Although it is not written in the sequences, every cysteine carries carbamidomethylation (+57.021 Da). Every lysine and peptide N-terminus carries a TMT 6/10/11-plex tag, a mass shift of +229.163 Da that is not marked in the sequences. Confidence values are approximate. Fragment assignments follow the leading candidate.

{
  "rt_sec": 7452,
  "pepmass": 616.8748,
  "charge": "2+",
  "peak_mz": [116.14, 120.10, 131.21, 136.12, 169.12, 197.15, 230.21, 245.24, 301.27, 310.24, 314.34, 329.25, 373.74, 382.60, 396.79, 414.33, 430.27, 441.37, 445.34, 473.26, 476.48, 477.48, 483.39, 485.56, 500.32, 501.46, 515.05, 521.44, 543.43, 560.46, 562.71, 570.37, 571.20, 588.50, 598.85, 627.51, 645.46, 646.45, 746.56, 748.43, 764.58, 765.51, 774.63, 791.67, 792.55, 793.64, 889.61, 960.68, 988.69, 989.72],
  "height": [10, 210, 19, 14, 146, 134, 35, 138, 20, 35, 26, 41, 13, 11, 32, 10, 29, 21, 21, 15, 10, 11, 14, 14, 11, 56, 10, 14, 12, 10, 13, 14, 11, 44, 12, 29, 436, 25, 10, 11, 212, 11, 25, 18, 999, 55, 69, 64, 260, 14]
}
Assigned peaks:
245.24 → y2 +IL
441.37 → y4 +PV
645.46 → y6 +GF
329.25 → b1 +V
430.27 → b2 +T
501.46 → b3 +A
792.55 → b6 +SGF
889.61 → b7 +P
988.69 → b8 +V
774.63 → b6-H2O
301.27 → a1
764.58 → a6
960.68 → a8
120.10 → imm(F)
646.45 → y6 M+1
793.64 → b6 M+1
989.72 → b8 M+1
First choice: VTASGFPVIL
Posterior probability: 0.95
Modifications: only the fixed ones; Elemental formula: C56[13C]4H98N11[15N]O15; Theoretical neutral mass: 1231.7379 Da; Precursor mass error: -2.3 ppm; Matched intensity: 77%; Bond coverage: 7 of 9; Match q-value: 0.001; From protein: Beta-hexosaminidase subunit beta (HEXB, P07686); Neutral mass: 1231.735 Da; Specificity: one end was not made by the enzyme; Order not fixed by the main ion series: G5-F6

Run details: Derived from Homo sapiens. Digestion: trypsin. Run on Orbitrap Fusion, fragmented with HCD. Fragment tolerance: 0.5 m/z.